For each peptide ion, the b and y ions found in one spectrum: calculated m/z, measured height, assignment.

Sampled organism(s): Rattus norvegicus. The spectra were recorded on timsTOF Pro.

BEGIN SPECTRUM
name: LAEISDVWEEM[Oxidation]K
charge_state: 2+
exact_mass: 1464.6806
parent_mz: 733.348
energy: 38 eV
#mz	rel. int.	Annotation
294.148	0.75	y2
314.171	0.81	b3
423.191	0.59	y3
427.255	0.86	b4
552.233	0.48	y4
629.314	0.37	b6
728.383	0.27	b7
738.313	0.27	y5
837.381	1.00	y6
914.462	0.39	b8
952.408	0.43	y7
1039.440	0.66	y8
1152.524	0.40	y9
1281.567	0.26	y10
1352.604	0.41	y11
END SPECTRUM

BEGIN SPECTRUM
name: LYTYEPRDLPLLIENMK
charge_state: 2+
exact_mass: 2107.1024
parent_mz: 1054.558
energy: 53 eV
#mz	rel. int.	Annotation
277.155	0.69	b2
521.239	0.36	y4
634.323	0.46	y5
747.407	0.64	y6
860.491	1.00	y7
957.544	0.13	y8
1248.626	0.54	b10
1361.710	0.57	b11
1474.794	0.14	b12
END SPECTRUM

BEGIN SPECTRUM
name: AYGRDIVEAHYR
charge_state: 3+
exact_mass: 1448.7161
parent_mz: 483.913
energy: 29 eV
#mz	rel. int.	Annotation
338.164	0.36	y5²⁺
338.182	0.61	y2
475.241	0.62	y3
546.278	0.64	y4
563.257	0.56	b5
608.315	0.68	y10²⁺
675.321	0.42	y5
676.341	0.46	b6
689.847	1.00	y11²⁺
774.389	0.14	y6
775.410	0.22	b7
887.473	0.15	y7
904.452	0.27	b8
975.489	0.11	b9
END SPECTRUM

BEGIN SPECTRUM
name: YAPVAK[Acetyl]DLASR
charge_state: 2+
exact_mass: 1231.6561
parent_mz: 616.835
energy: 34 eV
#mz	rel. int.	Annotation
235.108	0.12	b2
332.160	0.35	b3
333.188	0.36	y3
446.272	0.39	y4
502.266	0.25	b5
561.299	0.38	y5
672.372	0.28	b6
731.405	0.45	y6
802.442	1.00	y7
901.510	0.23	y8
971.520	0.18	b9
998.563	0.68	y9
1069.600	0.32	y10
END SPECTRUM

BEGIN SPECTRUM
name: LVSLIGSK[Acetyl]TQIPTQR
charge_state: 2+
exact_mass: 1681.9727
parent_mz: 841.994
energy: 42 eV
#mz	rel. int.	Annotation
213.160	0.08	b2
300.192	0.22	b3
404.225	0.06	y3
413.276	0.18	b4
501.278	1.00	y4
526.360	0.21	b5
583.381	0.15	b6
614.362	0.39	y5
670.413	0.03	b7
742.421	0.30	y6
840.519	0.14	b8
843.468	0.22	y7
941.567	0.13	b9
1013.574	0.18	y8
1069.625	0.12	b10
1100.606	0.11	y9
1157.627	0.39	y10
1182.709	0.09	b11
1270.711	0.26	y11
1383.795	0.02	y12
1470.828	0.08	y13
END SPECTRUM